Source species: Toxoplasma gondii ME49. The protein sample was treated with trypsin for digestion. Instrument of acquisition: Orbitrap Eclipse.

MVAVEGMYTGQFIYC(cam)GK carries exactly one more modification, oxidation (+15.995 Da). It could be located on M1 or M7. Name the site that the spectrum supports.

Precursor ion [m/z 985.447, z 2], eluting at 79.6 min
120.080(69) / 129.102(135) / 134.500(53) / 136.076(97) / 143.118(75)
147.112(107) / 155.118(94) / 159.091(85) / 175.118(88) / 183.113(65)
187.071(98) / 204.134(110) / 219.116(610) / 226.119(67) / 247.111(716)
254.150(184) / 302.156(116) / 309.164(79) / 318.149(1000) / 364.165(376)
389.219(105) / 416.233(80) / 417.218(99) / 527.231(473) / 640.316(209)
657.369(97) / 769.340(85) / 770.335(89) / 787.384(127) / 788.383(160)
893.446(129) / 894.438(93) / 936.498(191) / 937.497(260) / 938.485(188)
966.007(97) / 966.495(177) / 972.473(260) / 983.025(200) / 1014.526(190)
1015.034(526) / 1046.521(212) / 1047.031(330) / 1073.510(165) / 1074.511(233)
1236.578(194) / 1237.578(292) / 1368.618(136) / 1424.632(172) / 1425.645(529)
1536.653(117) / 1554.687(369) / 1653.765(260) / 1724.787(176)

b2 at 247.111, b3 at 318.149 and y12 at 1424.632 can be explained by M1 but not by M7. The residue carrying it is M1: M(ox)VAVEGMYTGQFIYC(cam)GK.

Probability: 99%
Annotated peaks: 147.112 (y1); 204.134 (y2); 364.165 (y3); 527.231 (y4); 640.316 (y5); 787.384 (y6); 972.473 (y8); 1073.510 (y9); 1236.578 (y10); 1424.632 (y12); 247.111 (b2); 318.149 (b3); 417.218 (b4); 129.102 (y1-H2O); 1536.653 (y13-NH3); 183.113 (b2-CH4SO); 254.150 (b3-CH4SO); 1425.645 (b13-H2O); 219.116 (a2); 389.219 (a4); 187.071 (EG internal); 120.080 (imm F); 136.076 (imm Y); 1237.578 (y10 isotope)